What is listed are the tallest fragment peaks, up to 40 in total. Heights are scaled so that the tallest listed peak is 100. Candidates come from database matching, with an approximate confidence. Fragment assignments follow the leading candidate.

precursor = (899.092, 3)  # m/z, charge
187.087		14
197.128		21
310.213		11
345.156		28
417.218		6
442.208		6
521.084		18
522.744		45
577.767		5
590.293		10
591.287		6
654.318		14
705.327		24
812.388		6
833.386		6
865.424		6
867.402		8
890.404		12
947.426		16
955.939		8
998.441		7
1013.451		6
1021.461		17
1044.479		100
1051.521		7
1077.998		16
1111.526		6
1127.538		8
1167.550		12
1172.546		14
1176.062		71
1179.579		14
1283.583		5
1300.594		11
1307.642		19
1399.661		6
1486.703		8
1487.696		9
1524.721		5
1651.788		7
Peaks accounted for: [(417.218, "y4+"), (591.287, "y6+ +SS"), (705.327, "y8+ +GG"), (833.386, "y9+ +Q"), (890.404, "y10+ +G"), (947.426, "y11+ +G"), (1044.479, "y12+ +P"), (522.744, "y12++"), (1172.546, "y13+ +Q"), (1300.594, "y14+ +Q"), (1399.661, "y15+ +V"), (1486.703, "y16+ +S"), (812.388, "y17++ +H"), (955.939, "y20++ +DAT"), (1021.461, "y21++ +M"), (1077.998, "y22++ +I"), (1127.538, "y23++ +V"), (1176.062, "y24++ +P"), (345.156, "b3+ +TGW"), (442.208, "b4+ +P"), (1651.788, "b15+"), (577.767, "y13-H2O++"), (1283.583, "y14-NH3+"), (1167.550, "y24-NH3++"), (197.128, "int. PV"), (310.213, "int. PVI"), (1487.696, "y16+ isotope")]
Potential peptides:
1. TGWPVIMDATHSVQQPGGQGGSSGGQR | 0.99
Mods: none | Chemical formula: C112H175N37O39S | Monoisotopic mass: 2694.2569 Da | Intensity explained: 78% | Source protein: 2-dehydro-3-deoxyphosphooctonate aldolase (kdsA, A1B1E4) | Neutral mass: 2694.254 Da

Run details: Source species: Paracoccus denitrificans SD1. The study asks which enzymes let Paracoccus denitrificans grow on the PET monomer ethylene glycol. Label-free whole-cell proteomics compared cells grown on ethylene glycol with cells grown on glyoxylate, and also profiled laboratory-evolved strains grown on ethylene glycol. The proteins had been digested by trypsin. Instrument = Orbitrap Exploris 480; fragmentation = HCD.